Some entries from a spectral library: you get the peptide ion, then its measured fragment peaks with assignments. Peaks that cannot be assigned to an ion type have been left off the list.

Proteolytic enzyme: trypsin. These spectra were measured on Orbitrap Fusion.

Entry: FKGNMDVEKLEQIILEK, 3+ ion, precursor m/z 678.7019
258.1438 9 y2-H2O
276.1675 16 b2
371.1895 5 internal LEQ
389.2394 13 y3
502.3214 8 y4
572.7873 5 b10-H2O²⁺
615.4045 5 y5
629.6794 25 y16³⁺
671.3955 9 y11²⁺
673.0220 5 parent-NH3³⁺
673.3614 11 parent-NH3³⁺ 13C
693.3038 10 b6
728.9148 8 y12²⁺
743.4669 11 y6
766.8937 8 b13²⁺
792.3617 7 b7
794.4346 7 y13²⁺
823.4382 5 b14²⁺
872.5038 20 y7
879.9672 100 b15²⁺
921.4188 9 b8
944.5099 6 b16²⁺
985.5878 15 y8
1113.6730 6 y9
Confidence: 0.99

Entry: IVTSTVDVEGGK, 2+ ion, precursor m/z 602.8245
129.1019 9 y1-H2O
130.0864 2 y1-NH3
147.1123 3 y1
161.0921 3 internal TS-CO
185.1644 80 a2
189.0870 3 internal TS
201.1228 4 internal VT
204.1337 3 y2
213.1593 41 b2
261.1555 8 y3
314.2074 6 b3
372.1882 2 y4-H2O
383.2296 2 b4-H2O
390.1985 9 y4
393.7018 3 y8-H2O²⁺
484.2758 2 b5-H2O
489.2669 10 y5
496.7459 2 y10²⁺
537.2791 7 y11-H2O²⁺
593.8192 9 parent-H2O²⁺
703.3613 18 y7
804.4081 20 y8
891.4413 24 y9
974.4774 5 y10-H2O
992.4878 100 y10
1091.5570 7 y11
Confidence: 0.99

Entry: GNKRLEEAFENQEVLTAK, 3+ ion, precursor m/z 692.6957
218.1492 24 y2
277.1190 13 internal FE
319.1976 51 y3
385.7230 15 y7-H2O²⁺
414.2224 14 b7²⁺
432.2820 42 y4
440.7351 12 b8-H2O²⁺
449.7412 31 b8²⁺
456.2669 11 b4
523.2740 46 b9²⁺
531.3493 39 y5
587.7958 41 b10²⁺
644.8196 24 b11²⁺
660.3924 57 y6
686.6900 22 parent-H2O³⁺
687.0224 54 parent-NH3³⁺
698.3912 16 b6
708.8447 23 b12²⁺
771.4260 19 y7-NH3
773.3687 22 b13²⁺
788.4518 47 y7
822.8955 18 b14²⁺
827.4352 39 b7
885.4700 15 y8-NH3
898.4731 57 b8
902.4930 100 y8
1014.5159 28 y9-NH3
1031.5349 52 y9
1045.5391 36 b9
1174.5833 30 b10
1178.5991 18 y10
1288.6262 13 b11
Confidence: 0.99

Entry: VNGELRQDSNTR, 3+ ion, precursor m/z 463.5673
158.0918 2 y1-NH3
172.0705 2 internal NG
175.1181 6 y1
186.1227 2 a2
197.0910 5 b2-NH3
214.1176 5 b2
390.2090 3 y3
430.2057 2 y7-NH3²⁺
438.7168 4 y7²⁺
456.2555 1 internal GELR
477.2407 14 y4
486.7448 3 y8-NH3²⁺
495.2587 35 y8²⁺
513.2780 2 internal LRQD
559.7814 6 y9²⁺
579.7808 3 y10-NH3²⁺
588.2911 83 y10²⁺
592.2681 5 y5
636.8000 55 y11-NH3²⁺
645.3126 100 y11²⁺
720.3264 5 y6
859.4008 2 y7-NH3
Confidence: 0.99